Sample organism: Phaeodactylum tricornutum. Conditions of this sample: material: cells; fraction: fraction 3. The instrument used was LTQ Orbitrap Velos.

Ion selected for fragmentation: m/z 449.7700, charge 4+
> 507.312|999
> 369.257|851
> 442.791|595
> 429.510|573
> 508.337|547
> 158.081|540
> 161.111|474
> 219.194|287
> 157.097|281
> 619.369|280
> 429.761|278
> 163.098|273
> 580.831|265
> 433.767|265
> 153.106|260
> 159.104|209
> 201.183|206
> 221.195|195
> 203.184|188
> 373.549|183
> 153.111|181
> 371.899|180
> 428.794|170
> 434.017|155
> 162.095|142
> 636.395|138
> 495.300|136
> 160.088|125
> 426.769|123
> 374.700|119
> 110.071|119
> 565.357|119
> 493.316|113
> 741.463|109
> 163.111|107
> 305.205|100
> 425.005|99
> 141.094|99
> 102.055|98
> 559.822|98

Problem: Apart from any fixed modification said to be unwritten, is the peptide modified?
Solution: Yes - an iTRAQ 8-plex tag on the N-terminus, an iTRAQ 8-plex tag on K1, oxidation on M4 and an iTRAQ 8-plex tag on K7.

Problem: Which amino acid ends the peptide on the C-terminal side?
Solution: Lysine, written K.

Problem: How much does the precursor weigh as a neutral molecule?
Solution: Taking the proton mass 1.00728 off the m/z and then multiplying by 4 gives 1795.051 Da.

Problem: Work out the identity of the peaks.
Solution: 102.055 is imm E; 369.257 is b1^2+; 433.767 is p-CH4SO^4+; 434.017 is p-CH4SO^4+ isotope; 442.791 is b2^2+; 507.312 is b3^2+; 508.337 is y2; 580.831 is b4^2+; 619.369 is y3-NH3; 636.395 is y3

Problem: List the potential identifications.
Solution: {"[iTRAQ8plex]-K[iTRAQ8plex]FEM[Oxidation]QGK[iTRAQ8plex]": "99%"}

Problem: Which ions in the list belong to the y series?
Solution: y2 and y3.

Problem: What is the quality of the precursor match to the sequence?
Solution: By calculation the m/z is 449.7680, which means an error of +4.4 ppm.